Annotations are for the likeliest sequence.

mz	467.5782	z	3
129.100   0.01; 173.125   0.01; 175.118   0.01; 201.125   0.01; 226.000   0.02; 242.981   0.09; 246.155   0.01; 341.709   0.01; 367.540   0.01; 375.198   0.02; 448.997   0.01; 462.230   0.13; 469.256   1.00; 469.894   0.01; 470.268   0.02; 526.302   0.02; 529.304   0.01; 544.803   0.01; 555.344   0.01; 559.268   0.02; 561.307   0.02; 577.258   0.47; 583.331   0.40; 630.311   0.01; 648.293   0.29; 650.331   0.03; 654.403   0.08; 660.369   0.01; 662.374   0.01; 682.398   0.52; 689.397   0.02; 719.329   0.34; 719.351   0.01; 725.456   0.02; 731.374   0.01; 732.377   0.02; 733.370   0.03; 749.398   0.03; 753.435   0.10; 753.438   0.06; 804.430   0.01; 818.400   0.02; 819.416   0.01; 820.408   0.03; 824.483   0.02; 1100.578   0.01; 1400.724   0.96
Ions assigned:
* 175.12 = y1 +R
* 246.16 = y2 +A
* 375.20 = y3 +E
* 462.23 = y4 +S
* 577.26 = y5 +D
* 648.29 = y6 +A
* 719.33 = y7 +A
* 818.40 = y8 +V
* 526.30 = b5
* 583.33 = b6 +G
* 682.40 = b7 +V
* 753.44 = b8 +A
* 824.48 = b9 +A
* 654.40 = a7
* 1400.72 = precursor
Possible peptides:
  RLQAGGVAADSEAR (prob. 99%)
Modified residues: none
Molecular formula: C56H97N21O21
Calculated mass: 1399.7168 Da
Matched intensity: 68%
Bonds covered: 9 of 13
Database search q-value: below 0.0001

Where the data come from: Sample organism: Pseudomonas fluorescens. Pseudomonas fluorescens isolates from an apple packhouse that inhibit Listeria on solid media were profiled by whole-cell lysate proteomics to compare secretion system proteins, especially the type VI secretion system, among strains. Four strains were analysed. Recorded for this sample: material: cells; medium: BHI broth; time: 24 h growth; extract: whole-cell lysate, tryptic digest. The protease here was trypsin. Note that the instrument was TripleTOF 6600.